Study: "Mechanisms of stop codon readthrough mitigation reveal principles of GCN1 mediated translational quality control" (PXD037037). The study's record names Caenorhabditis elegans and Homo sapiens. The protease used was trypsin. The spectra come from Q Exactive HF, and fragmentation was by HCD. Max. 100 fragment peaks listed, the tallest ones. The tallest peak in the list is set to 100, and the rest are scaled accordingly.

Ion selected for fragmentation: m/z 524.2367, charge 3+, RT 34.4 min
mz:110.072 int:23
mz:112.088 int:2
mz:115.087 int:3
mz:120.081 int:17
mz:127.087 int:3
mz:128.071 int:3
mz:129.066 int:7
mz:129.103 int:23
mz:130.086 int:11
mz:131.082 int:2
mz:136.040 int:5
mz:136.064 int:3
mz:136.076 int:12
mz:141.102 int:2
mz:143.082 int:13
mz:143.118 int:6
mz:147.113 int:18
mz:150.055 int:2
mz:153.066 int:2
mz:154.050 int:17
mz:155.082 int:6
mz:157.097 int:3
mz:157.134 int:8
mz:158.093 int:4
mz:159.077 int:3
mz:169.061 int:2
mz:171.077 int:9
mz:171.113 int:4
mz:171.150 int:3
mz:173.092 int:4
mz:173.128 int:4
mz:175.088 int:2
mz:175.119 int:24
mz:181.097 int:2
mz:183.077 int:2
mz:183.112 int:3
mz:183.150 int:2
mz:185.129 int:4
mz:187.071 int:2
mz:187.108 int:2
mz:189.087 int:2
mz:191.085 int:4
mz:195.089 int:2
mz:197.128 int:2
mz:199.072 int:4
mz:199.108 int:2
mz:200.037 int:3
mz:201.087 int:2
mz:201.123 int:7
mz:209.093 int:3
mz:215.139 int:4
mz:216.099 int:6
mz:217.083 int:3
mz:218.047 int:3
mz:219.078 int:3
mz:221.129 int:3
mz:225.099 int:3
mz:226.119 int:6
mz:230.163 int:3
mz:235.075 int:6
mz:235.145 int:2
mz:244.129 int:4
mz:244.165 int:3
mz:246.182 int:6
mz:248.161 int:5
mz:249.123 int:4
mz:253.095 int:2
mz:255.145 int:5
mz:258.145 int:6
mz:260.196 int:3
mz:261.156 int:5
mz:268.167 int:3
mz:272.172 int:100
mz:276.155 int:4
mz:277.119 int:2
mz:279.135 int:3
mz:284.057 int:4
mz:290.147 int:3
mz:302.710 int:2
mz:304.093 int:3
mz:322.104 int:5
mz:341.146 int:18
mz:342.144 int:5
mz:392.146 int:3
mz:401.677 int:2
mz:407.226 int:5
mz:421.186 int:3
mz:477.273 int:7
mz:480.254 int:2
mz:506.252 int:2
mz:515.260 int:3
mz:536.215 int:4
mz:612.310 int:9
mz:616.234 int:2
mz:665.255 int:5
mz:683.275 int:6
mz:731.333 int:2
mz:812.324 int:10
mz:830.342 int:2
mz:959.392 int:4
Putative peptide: TNQSHDFEPGADPR (confidence 0.95)
Calculated monoisotopic mass: 1569.6808 Da
Share of listed intensity explained: 43%
Bond coverage: 7 of 13
Protein's organism: Caenorhabditis elegans
Identified fragments: 110.07 = Imm-H | 112.09 = Imm-R-NH3 | 120.08 = Imm-F | 158.09 = y1-NH3 | 175.12 = y1 | 199.07 = b2-NH3 | 216.10 = b2 | 226.12 = internal PGA | 249.12 = y5-H2O 2+ | 255.15 = y2-NH3 | 272.17 = y2 | 341.15 = internal PGAD | 342.14 = b6 2+ | 392.15 = internal DFE | 515.26 = y5 | 612.31 = y6 | 665.26 = b6-H2O | 683.28 = b6 | 812.32 = b7-H2O | 830.34 = b7 | 959.39 = b8